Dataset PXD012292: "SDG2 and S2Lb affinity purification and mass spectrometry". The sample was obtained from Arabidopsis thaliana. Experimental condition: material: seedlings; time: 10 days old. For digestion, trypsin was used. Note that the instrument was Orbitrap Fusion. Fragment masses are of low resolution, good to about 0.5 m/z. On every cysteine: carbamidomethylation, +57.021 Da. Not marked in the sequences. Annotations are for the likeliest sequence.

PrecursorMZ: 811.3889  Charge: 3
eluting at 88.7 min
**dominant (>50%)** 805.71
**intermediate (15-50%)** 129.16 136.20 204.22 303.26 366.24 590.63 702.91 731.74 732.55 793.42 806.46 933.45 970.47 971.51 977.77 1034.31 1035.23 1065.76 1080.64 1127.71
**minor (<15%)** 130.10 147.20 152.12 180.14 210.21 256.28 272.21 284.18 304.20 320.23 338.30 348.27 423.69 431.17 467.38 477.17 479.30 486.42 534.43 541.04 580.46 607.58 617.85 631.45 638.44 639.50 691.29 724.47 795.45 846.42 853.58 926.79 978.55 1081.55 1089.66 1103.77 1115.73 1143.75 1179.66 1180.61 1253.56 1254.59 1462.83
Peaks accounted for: y1 at 147.20; y2 at 204.22; y3 at 303.26; y6 at 638.44; y8 at 846.42; y9 at 933.45; y9²⁺ at 467.38; y10 at 1080.64; y10²⁺ at 541.04; y11 at 1179.66; y11²⁺ at 590.63; y13 at 1462.83; y17²⁺ at 977.77; y18²⁺ at 1034.31; b1 at 180.14; b2 at 366.24; b3 at 479.30; b4 at 580.46; b7 at 970.47; b8²⁺ at 534.43; b9 at 1253.56; b17²⁺ at 1065.76; b19²⁺ at 1143.75; y1-H2O at 129.16; y7-H2O at 691.29; b2-H2O at 348.27; a2 at 338.30; a1 or y3²⁺ at 152.12; y15²⁺ or b13-H2O²⁺ at 853.58; b15²⁺ or y16²⁺ at 926.79; prec-H2O³⁺ at 805.71; immonium Y at 136.20; b7 M+1 at 971.51; y10 M+1 at 1081.55; y11 M+1 at 1180.61; b9 M+1 at 1254.59
Ranked matches: {"[Acetyl]-HWITFNEPWVFSHAGYDVGK": "probable, 85%", "none of these": "unlikely, 15%"}
Modified residues: acetylation on the N-terminus; Share of listed intensity explained: 64%; Cleavages seen: 14 of 19; Measured neutral mass: 2431.145 Da; Order not shown by the fragments: F5-E7, H13-A14, G15-D17